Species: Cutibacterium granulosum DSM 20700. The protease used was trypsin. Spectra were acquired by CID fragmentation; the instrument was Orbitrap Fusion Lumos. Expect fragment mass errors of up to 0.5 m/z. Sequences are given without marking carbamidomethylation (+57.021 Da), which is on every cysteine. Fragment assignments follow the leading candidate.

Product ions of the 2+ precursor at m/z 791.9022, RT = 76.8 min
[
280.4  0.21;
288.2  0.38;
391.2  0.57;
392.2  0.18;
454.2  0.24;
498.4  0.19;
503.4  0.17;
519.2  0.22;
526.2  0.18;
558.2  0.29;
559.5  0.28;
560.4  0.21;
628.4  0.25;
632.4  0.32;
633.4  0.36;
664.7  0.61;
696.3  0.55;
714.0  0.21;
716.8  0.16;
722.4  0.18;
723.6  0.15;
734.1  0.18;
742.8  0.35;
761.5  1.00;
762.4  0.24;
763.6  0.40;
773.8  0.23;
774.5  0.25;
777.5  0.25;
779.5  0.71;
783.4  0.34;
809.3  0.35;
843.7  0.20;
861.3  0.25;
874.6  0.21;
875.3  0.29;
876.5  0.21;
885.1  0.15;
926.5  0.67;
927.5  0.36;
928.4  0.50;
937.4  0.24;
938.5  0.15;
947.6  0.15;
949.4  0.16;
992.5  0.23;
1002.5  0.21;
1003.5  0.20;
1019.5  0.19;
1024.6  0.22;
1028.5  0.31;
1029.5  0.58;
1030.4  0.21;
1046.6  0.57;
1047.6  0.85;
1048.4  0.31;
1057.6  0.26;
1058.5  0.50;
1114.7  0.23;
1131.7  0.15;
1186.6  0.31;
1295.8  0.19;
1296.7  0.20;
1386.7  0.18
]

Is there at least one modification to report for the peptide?
None.

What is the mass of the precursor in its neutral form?
1581.790 Da. Working: subtract the proton mass 1.00728 from the m/z, then multiply by 2.

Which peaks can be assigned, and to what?
779.5 -> y7 | 926.5 -> y8 | 288.2 -> y2 | 927.5 -> y8 isotope | 1186.6 -> y10 | 559.5 -> y5 | 1057.6 -> y9 | 628.4 -> y11-H2O++ | 1024.6 -> b9 | 1296.7 -> b12 isotope | 1295.8 -> b12 | 498.4 -> a5 | 1386.7 -> y12 | 526.2 -> b5 | 722.4 -> y6

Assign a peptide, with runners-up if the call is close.
VPLSEMFGYVGDLR [0.99]

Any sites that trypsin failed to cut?
No.